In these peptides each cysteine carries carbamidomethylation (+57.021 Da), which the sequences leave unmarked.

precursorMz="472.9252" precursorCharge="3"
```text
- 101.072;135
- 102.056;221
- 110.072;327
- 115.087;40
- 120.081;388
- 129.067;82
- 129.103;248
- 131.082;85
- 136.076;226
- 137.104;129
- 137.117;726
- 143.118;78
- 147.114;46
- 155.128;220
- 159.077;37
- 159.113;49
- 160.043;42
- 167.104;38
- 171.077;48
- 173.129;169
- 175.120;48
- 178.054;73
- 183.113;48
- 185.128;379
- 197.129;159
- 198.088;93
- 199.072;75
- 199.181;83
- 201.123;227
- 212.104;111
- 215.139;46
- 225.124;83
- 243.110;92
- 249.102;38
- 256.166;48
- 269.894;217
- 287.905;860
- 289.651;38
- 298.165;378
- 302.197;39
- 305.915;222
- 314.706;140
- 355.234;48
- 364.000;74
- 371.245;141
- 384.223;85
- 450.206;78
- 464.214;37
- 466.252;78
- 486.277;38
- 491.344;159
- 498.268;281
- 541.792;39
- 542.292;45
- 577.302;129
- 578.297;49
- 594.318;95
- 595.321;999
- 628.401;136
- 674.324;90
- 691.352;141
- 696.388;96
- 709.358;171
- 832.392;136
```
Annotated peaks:
185.128: y1 +R(+10)
256.166: y2 +A
384.223: y3 +Q
498.268: y4 +N
595.321: b5
298.165: b5 2+
709.358: b6 +N
225.124: b2-H2O
578.297: b5-NH3
289.651: b5-NH3 2+
691.352: b6-H2O
102.056: a1
215.139: a2
101.072: imm(Q)
Interpretation: ELK(+8)TDNLPNQAR(+10)
P(correct): 99%
Error: +3.5 ppm; Matched intensity: 31%; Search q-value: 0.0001; From protein: Polypyrimidine tract-binding protein 3 (PTBP3, O95758); Location: 135-146; Neutral mass: 1415.754 Da

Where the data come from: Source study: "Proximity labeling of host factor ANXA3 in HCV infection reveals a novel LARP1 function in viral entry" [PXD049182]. Sample details: organism: Homo sapiens; hepatitis C virus; strain: Huh7.5; material: cell lysate streptavidin pull-down; extract: biotinylated proteins, streptavidin enrichment, in-gel trypsin digest. Digestion of the proteins employed trypsin. Fragmentation: HCD; instrument: Q Exactive.